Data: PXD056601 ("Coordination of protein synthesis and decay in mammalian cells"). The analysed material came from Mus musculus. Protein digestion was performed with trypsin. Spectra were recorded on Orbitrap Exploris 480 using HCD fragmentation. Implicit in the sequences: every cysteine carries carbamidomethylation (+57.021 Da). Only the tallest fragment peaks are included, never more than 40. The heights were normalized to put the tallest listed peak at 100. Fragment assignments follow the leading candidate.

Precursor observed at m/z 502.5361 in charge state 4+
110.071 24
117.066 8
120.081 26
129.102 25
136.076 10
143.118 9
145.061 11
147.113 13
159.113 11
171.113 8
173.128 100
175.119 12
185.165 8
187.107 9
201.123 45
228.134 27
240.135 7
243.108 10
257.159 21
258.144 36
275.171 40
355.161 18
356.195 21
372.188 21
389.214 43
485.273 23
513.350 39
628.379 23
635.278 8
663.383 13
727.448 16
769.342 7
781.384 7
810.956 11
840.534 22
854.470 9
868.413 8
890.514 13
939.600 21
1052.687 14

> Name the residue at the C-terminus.
K = lysine.

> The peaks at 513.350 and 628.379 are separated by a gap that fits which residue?
The gap is 115.029, which matches aspartate (D), residue mass 115.027.

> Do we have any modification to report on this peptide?
The answer is no.

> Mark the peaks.
147.11 y1, 513.35 y4, 628.38 y5, 727.45 y6, 840.53 y7, 939.60 y8, 1052.69 y9, 810.96 y15^2, 854.47 y16^2, 201.12 b2, 129.10 y1-H2O, 173.13 a2, 117.07 internal-SG-CO, 145.06 internal-SG, 159.11 internal-VS-CO, 187.11 internal-VS, 110.07 H immonium

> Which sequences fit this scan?
1) SLVSGGTDTHLVLVDLRPK 99%

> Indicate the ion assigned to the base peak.
The peak at m/z 173.128 is assigned to a2, which represents the first 2 residues (SL), charge 1+, minus CO.

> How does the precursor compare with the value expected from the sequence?
The calculated m/z comes out at 502.5363, for an error of -0.4 ppm.